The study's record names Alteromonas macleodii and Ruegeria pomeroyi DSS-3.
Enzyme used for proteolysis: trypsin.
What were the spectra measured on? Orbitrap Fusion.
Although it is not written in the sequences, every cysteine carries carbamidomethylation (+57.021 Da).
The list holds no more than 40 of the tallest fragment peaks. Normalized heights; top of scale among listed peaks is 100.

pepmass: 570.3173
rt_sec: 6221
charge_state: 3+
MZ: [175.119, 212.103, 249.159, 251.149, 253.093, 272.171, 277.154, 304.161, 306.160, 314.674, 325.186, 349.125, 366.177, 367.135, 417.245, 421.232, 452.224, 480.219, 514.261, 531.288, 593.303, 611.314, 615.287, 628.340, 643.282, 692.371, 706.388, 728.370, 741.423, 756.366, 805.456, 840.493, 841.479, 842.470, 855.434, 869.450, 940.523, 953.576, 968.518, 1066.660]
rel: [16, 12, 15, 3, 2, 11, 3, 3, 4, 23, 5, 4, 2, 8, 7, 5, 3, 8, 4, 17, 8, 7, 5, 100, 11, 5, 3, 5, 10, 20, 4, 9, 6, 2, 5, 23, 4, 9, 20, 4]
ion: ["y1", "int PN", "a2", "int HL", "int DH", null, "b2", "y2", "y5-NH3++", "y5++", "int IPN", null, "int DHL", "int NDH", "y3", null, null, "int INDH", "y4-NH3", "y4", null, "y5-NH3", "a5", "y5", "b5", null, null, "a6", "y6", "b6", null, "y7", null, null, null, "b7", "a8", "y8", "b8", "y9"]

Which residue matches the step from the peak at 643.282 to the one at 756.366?
Gap: 113.084 | Match: leucine or isoleucine (L/I) | Residue mass: 113.084

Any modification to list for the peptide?
Modifications to report: none.

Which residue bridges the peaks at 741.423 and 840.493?
Observed difference: 99.070. Matching residue: valine (V). Residue mass: 99.068.

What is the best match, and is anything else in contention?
{"YINDHLLVIPNIER": 0.99}